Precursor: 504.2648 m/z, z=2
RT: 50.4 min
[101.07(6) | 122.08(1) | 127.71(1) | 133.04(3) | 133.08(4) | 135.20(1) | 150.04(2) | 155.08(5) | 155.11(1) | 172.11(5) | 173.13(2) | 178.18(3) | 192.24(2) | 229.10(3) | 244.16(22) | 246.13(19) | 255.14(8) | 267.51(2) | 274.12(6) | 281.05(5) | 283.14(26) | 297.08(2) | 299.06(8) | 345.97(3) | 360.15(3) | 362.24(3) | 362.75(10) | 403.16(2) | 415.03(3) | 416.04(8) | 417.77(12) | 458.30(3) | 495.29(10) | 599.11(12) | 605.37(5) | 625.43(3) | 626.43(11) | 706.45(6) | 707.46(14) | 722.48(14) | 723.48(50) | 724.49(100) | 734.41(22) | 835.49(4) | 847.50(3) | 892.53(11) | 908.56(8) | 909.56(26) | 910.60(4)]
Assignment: C[Carbamidomethyl]LEFTIPK (0.99)
Calculated mass: 1006.5158 Da | Source protein: Cytosolic Prostaglandin E synthase (cPges, Q9VH95) | Residues: 78-85 | Organism: Drosophila melanogaster | Measured neutral mass: 1006.515 Da
Marked peaks: 244.16 y2 | 458.30 y4 | 605.37 y5 | 734.41 y6 | 847.50 y7 | 274.12 b2 | 403.16 b3 | 133.04 a1 | 246.13 a2

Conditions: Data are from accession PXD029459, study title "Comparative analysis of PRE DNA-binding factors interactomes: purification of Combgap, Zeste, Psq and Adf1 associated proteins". The biological source of the sample is Drosophila melanogaster. Sample conditions: strain: S2 cells; material: nuclear extract; extract: immunoprecipitation eluate. Protein cleavage by trypsin. Acquisition was done on Orbitrap Fusion Lumos.